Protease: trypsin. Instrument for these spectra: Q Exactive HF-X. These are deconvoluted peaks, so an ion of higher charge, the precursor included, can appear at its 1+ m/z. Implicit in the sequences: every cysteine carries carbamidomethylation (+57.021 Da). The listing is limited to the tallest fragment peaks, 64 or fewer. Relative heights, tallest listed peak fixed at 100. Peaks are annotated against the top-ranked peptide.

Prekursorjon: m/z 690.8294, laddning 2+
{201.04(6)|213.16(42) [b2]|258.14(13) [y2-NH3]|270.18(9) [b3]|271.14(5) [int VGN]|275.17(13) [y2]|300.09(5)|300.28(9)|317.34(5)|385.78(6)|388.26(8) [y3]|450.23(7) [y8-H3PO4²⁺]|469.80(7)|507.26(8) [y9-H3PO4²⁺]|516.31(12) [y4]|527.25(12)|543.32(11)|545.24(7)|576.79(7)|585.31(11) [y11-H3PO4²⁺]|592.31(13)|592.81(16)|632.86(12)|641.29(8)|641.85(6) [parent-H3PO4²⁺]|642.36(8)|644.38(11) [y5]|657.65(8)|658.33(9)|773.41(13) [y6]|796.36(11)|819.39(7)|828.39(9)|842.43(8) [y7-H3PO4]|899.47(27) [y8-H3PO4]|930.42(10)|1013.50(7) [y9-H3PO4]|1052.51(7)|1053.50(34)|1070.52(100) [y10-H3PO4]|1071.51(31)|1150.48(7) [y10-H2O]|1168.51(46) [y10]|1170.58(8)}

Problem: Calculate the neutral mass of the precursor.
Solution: First m/z − 1.00728, then × 2: 1379.644 Da.

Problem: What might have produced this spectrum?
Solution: IVGNGS(ph)EQQLQK [confident, 99%]

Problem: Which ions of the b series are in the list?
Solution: b2 and b3.